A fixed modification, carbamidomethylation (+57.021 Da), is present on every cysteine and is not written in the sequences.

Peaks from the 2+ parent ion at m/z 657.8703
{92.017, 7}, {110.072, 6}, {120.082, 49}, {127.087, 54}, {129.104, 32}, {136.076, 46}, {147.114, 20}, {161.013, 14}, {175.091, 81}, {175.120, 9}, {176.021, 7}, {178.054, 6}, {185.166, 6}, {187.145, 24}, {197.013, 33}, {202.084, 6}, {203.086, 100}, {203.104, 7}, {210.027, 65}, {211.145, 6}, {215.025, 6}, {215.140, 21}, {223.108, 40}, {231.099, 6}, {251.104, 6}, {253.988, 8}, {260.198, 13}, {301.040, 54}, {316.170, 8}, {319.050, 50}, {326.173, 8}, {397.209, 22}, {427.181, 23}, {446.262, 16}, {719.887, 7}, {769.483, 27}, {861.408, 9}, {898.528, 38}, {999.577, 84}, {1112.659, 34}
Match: AMLTELPLGELK
Probability: 99%
Mods: none
Elemental formula: C59H103N13O18S
Monoisotopic mass: 1313.7265 Da
Matched intensity: 45%
Cleavages seen: 7 of 11
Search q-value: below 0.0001
Residues whose order the peaks leave open: A1-M2, L6-L8, G9-E10
What each peak is: y1 (147.114), y2 (260.198), y4 (446.262), y7 (769.483), y8 (898.528), y9 (999.577), y10 (1112.659), b2 (203.086), b3 (316.170), y1-H2O (129.104), a2 (175.091), int(PLGE) (397.209)

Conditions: Enzyme used for proteolysis: trypsin. Note that the instrument was Q Exactive.